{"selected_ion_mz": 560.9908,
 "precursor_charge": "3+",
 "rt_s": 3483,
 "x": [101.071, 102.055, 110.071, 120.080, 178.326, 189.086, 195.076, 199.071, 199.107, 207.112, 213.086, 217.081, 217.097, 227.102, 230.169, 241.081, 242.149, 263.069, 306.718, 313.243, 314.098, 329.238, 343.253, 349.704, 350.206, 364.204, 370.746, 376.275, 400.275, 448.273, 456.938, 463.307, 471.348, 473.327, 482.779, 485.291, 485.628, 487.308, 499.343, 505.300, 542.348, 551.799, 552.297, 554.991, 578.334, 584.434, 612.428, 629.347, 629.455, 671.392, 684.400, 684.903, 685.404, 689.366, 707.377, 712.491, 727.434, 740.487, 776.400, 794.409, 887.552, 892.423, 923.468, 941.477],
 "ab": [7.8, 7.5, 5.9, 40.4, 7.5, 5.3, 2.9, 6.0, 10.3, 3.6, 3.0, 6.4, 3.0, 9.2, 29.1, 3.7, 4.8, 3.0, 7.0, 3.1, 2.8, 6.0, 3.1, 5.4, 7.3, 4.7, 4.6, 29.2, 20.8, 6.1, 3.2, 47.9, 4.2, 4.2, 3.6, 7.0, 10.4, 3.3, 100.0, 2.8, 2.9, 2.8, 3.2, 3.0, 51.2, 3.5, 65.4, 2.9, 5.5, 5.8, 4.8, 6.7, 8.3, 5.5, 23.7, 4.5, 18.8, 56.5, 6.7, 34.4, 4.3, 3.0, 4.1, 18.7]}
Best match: [TMT6plex]-VAVIQFSEDSK[TMT6plex]
Conf.: near certain, 99%
Elemental formula: C70[13C]8H127N15[15N]2O23; Calculated monoisotopic mass: 1679.9500 Da; Mass error: +0.3 ppm; Bond coverage: 10 of 10; Order taken from the database: none
Peak annotations:
m/z 101.071: Q immonium
m/z 102.055: E immonium
m/z 120.080: F immonium
m/z 189.086: int SE-CO
m/z 199.071: int SE-H2O
m/z 217.081: int SE
m/z 230.169: intact tag
m/z 242.149: int IQ
m/z 329.238: b1
m/z 376.275: y1
m/z 400.275: b2
m/z 463.307: y2
m/z 471.348: a3
m/z 499.343: b3
m/z 554.991: precursor-H2O+++
m/z 578.334: y3
m/z 584.434: a4
m/z 612.428: b4
m/z 689.366: y4-H2O
m/z 707.377: y4
m/z 712.491: a5
m/z 740.487: b5
m/z 776.400: y5-H2O
m/z 794.409: y5
m/z 887.552: b6
m/z 923.468: y6-H2O
m/z 941.477: y6

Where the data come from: Taxonomy: Mus musculus. Recorded for this sample: strain: C57BL/6J; material: quadriceps muscle; extract: TiO2 phosphopeptide enrichment (acetyl-lysine flow-through); sex: female; mixed groups: young, aged, aged + Corylin, pooled reference. The digesting enzyme was trypsin. Instrument of acquisition: Orbitrap Fusion Lumos.